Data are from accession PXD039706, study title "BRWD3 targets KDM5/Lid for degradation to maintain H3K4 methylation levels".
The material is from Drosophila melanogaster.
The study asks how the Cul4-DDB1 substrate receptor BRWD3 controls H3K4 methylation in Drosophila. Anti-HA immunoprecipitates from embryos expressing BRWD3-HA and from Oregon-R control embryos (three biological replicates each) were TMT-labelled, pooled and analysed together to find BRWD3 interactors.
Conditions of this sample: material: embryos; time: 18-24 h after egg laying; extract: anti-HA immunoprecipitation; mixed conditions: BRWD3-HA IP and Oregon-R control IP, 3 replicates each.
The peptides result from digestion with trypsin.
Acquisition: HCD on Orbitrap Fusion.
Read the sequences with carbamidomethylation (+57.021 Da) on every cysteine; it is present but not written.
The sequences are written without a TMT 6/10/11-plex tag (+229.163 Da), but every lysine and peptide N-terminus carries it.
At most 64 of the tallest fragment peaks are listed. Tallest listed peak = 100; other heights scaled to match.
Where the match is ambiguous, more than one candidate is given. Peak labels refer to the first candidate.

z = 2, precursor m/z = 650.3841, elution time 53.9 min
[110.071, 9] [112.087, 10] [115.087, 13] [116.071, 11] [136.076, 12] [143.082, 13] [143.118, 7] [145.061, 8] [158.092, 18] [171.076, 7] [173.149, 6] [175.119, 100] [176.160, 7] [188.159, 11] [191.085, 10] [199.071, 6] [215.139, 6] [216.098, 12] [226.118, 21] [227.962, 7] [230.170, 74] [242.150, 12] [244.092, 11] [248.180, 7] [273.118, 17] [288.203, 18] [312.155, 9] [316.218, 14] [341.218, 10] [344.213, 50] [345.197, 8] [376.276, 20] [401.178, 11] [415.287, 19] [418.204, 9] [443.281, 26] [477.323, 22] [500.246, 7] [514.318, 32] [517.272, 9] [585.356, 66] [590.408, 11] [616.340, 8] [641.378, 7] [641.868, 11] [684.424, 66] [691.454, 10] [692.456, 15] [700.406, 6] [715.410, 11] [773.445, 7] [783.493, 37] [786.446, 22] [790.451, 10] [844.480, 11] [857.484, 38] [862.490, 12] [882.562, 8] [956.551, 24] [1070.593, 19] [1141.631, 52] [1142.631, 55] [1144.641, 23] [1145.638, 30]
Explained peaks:
175.119	y1 +R
418.204	y4 +GAD
517.272	y5 +V
616.340	y6 +V
715.410	y7 +V
786.446	y8 +A
857.484	y9 +A
956.551	y10 +V
344.213	b1 +N
443.281	b2 +V
514.318	b3 +A
585.356	b4 +A
684.424	b5 +V
783.493	b6 +V
882.562	b7 +V
158.092	y1-17
273.118	y2-17
401.178	y4-17
500.246	y5-17
316.218	a1
415.287	a2
641.378	parent-18^2+
641.868	parent-17^2+
115.087	int AA-28
143.082	int AA
242.150	int VAA
244.092	int GAD
341.218	int VAAV
112.087	immonium R-17
230.170	whole tag
First choice: NVAAVVVGADR [0.99]
Monoisotopic mass: 1298.7509 Da
Intensity explained: 61%
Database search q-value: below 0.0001
Organism: Drosophila melanogaster
Neutral mass: 1298.754 Da
Residues the ladder does not order: G8-D10